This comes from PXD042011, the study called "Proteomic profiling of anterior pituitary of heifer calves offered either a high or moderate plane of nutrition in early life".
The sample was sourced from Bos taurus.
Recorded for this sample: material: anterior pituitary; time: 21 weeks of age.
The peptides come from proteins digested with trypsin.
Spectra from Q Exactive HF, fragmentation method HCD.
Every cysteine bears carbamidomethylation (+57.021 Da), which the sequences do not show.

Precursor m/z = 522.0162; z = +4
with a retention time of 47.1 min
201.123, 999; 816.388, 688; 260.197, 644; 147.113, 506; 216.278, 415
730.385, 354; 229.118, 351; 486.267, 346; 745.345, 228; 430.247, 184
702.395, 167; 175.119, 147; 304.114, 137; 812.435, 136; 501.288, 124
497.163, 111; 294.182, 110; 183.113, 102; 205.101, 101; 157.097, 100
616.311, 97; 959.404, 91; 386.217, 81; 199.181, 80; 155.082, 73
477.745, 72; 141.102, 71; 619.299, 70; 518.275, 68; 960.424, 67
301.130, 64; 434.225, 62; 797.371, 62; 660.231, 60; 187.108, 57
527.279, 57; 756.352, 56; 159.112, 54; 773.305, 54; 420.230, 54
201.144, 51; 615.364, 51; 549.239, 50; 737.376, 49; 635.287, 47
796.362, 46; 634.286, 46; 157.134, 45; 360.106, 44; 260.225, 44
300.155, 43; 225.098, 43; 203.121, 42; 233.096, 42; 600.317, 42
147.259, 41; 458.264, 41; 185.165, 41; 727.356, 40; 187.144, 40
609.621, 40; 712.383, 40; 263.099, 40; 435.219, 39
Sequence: DRTLPFHSVIYHEDDIK
Assignment confidence: firm
Not ruled out: none
Mass error: +1.4 ppm
Bonds covered: 9 of 16
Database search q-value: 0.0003
Protein's organism: Bos taurus
Observed mass: 2084.036 Da
Order not fixed by the main ion series: D1-L4, P5-F6, I10-Y11, E13-D15
Annotation: 147.113: y1, 260.197: y2, 360.106: EDD internal, 434.225: b7++, 477.745: b8++, 486.267: b4, 497.163: HEDD internal, 518.275: b9-H2O++, 527.279: b9++, 619.299: y5, 702.395: a6, 712.383: b6-H2O, 730.385: b6, 756.352: y6
Looks chimeric with: DLAEDAPWK (2+, m/z 522.75): 229.118: b2, 300.155: b3, 430.247: y3, 616.311: y5, 816.388: y7